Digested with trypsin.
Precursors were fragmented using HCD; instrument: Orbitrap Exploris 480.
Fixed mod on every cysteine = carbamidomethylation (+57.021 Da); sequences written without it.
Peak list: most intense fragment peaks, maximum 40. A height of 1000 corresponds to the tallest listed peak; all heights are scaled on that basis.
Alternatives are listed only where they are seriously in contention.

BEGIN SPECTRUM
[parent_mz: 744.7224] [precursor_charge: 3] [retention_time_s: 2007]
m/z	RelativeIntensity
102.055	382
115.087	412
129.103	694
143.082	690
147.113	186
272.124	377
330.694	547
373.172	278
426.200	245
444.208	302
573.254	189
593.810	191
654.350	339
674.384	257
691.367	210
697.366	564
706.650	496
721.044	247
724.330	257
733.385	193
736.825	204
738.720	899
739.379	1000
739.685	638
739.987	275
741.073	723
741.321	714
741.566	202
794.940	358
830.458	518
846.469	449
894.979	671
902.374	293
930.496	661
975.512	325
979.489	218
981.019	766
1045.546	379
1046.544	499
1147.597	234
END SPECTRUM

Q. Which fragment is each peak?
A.
102.06  immonium E
115.09  a2
129.10  y1-H2O
143.08  b2
147.11  y1
272.12  b3
373.17  b4
426.20  b5-H2O
444.21  b5
573.25  b6
593.81  b12²⁺
654.35  y19³⁺
674.38  y6
697.37  y20³⁺
721.04  y21³⁺
738.72  precursor-H2O³⁺
794.94  y15²⁺
830.46  y16²⁺
846.47  y8
894.98  y17²⁺
930.50  y18²⁺
975.51  y9
979.49  b20²⁺
981.02  y19²⁺
1045.55  y20²⁺
1046.54  y10
1147.60  y11

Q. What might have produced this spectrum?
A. AAETAEAAKNKTAETAEAAKQK (near certain)